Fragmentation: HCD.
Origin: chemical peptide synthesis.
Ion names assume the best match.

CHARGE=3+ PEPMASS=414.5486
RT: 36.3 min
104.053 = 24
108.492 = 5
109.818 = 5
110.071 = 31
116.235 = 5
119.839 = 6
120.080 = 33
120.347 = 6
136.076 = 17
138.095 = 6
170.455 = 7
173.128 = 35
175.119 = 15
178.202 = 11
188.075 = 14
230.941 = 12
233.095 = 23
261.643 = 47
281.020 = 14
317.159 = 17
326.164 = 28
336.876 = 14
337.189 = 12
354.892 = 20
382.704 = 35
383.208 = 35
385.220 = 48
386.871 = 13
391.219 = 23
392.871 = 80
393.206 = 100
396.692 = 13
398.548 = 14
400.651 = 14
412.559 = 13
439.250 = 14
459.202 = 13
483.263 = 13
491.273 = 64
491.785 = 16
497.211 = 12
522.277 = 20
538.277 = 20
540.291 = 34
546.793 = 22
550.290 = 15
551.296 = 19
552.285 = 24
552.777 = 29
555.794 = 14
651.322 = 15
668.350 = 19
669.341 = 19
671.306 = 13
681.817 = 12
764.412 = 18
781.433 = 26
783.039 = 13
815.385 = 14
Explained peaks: [(491.273, "y8 2+"), (385.220, "y3-H2O"), (261.643, "y4-H2O 2+"), (382.704, "y6-NH3 2+"), (540.291, "y4"), (110.071, "imm H"), (326.164, "y5-NH3 2+"), (781.433, "y6"), (104.053, "imm M"), (233.095, "a2"), (391.219, "y6 2+"), (546.793, "y9-H2O 2+"), (522.277, "y4-H2O"), (668.350, "y5"), (764.412, "y6-NH3"), (651.322, "y5-NH3"), (175.119, "y1"), (555.794, "y9 2+"), (439.250, "y7-NH3 2+")]
Top hit: MESLLQHLDR - 0.99
Modified residues: none
Monoisotopic mass: 1240.6234 Da
Mass error: +0.5 ppm
Intensity explained: 41%
Precursor neutral mass: 1240.624 Da
Order taken from the database: S3-L4, H7-D9